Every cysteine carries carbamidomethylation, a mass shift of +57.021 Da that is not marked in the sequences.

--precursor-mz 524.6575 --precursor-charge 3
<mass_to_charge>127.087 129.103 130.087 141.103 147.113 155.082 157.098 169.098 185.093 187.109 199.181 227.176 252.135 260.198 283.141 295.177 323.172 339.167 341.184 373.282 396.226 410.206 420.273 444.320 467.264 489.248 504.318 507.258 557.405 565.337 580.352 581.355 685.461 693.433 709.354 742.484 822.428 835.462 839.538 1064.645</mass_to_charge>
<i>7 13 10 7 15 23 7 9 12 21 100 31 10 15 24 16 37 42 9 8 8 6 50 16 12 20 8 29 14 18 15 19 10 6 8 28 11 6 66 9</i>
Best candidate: LLPSPGPAPGQIALLK [near certain]
Theoretical neutral mass: 1570.9447 Da
Error: +3.8 ppm
Intensity explained: 85%
Protein: Dead end protein homolog 1 (DND1, Q8IYX4)
Location: 170-185
Organism: Homo sapiens
Neutral mass: 1570.951 Da
Interpreted peaks:
ion	m/z
internal PG-CO	127.09
y1-H2O	129.10
y1-NH3	130.09
internal PA-CO	141.10
y1	147.11
internal PG	155.08
internal PS-CO	157.10
internal PA	169.10
internal PS	185.09
a2	199.18
b2	227.18
internal PGP	252.14
y2	260.20
internal PGQ	283.14
internal PGPA	323.17
internal PSPG	339.17
y3	373.28
internal PGQI	396.23
y8^2+	420.27
y4	444.32
internal PGQIA	467.26
y10^2+	504.32
internal PSPGPA	507.26
y5	557.41
b6	565.34
y12^2+	581.36
y6	685.46
y7	742.48
y8	839.54
y11	1064.65

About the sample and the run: Organism: Homo sapiens. The digest was prepared with trypsin. Fragmentation = HCD.